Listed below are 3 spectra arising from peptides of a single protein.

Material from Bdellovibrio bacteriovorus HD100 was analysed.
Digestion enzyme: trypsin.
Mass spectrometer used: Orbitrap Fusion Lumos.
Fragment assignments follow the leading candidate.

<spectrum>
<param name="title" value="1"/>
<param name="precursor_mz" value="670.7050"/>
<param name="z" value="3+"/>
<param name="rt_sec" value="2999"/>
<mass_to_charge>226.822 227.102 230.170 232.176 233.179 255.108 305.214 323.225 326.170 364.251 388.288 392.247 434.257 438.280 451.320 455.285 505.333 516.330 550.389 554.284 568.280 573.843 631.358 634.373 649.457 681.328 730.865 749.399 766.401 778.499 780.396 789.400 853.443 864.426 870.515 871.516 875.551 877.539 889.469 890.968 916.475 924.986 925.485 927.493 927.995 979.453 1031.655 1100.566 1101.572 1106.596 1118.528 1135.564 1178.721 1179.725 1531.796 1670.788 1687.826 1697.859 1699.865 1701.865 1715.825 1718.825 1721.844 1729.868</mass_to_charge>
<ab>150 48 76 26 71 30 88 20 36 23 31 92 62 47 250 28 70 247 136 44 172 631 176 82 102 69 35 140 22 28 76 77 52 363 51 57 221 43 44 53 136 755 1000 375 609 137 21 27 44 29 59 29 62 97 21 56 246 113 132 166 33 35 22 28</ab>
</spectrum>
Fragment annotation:
ion	m/z
cleaved tag	305.214
int PEV	326.170
a1	364.251
b1	392.247
y5^2	438.280
y1	451.320
b2	505.333
y6^2	516.330
y2	550.389
b7^2	568.280
y7^2	573.843
y8^2	631.358
b3	634.373
y3	649.457
b9^2	681.328
b10^2	730.865
b4	749.399
y4	778.499
b11^2	780.396
b5	864.426
y5	875.551
b6	979.453
y6	1031.655
b7-17	1118.528
b7	1135.564
Plausible peptides: {"[+304.2071]-SIEDDDRPEVVK[+304.2071]": "99%"}

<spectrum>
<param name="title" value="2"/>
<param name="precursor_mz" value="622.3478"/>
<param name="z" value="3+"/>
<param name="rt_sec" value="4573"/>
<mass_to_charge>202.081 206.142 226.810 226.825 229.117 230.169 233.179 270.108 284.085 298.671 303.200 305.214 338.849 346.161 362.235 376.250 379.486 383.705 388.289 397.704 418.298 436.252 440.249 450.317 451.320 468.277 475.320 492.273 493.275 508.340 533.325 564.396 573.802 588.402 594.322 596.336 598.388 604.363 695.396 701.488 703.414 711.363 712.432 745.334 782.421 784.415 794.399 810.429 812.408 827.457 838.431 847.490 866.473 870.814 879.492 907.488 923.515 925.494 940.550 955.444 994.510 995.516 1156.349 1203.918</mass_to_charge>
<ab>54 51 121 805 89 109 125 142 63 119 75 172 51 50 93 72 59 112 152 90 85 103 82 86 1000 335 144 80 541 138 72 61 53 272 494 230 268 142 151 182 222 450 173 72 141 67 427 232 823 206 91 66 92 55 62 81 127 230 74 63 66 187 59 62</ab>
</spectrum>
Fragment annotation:
ion	m/z
int ID	229.117
cleaved tag	305.214
y1	451.320
b1	468.277
b2	596.336
y2	598.388
b3	711.363
y3	712.432
a4	784.415
b4-18	794.399
y4-17	810.429
b4	812.408
y4	827.457
b5-18	907.488
y5-17	923.515
b5	925.494
y5	940.550
Plausible peptides: {"[+304.2071]-YQDTIIDNFK[+304.2071]": "99%"}

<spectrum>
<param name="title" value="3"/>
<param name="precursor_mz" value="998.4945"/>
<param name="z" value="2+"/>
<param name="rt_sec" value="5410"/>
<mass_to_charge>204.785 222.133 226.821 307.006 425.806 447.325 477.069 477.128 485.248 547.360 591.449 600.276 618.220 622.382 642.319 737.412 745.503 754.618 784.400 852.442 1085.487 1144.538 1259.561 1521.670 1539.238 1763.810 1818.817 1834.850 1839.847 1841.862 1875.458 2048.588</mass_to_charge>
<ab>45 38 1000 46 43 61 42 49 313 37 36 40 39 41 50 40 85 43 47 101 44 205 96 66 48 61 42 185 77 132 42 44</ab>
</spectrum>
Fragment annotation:
ion	m/z
a2	447.325
y3	485.248
y4	600.276
b3	622.382
b4	737.412
y6	784.400
b5	852.442
y9	1144.538
y10	1259.561
y12	1521.670
Plausible peptides: {"[+304.2071]-GIFDDMTQAIDFYR": "99%"}

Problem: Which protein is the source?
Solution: Type I restriction enzyme endonuclease subunit (hsdR, Q6MH63).

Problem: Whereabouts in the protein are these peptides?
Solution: SIEDDDRPEVVK (632-643), YQDTIIDNFK (658-667), GIFDDMTQAIDFYR (728-741).

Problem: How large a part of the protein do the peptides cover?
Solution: Covered: 36 of 1075 residues = 3%.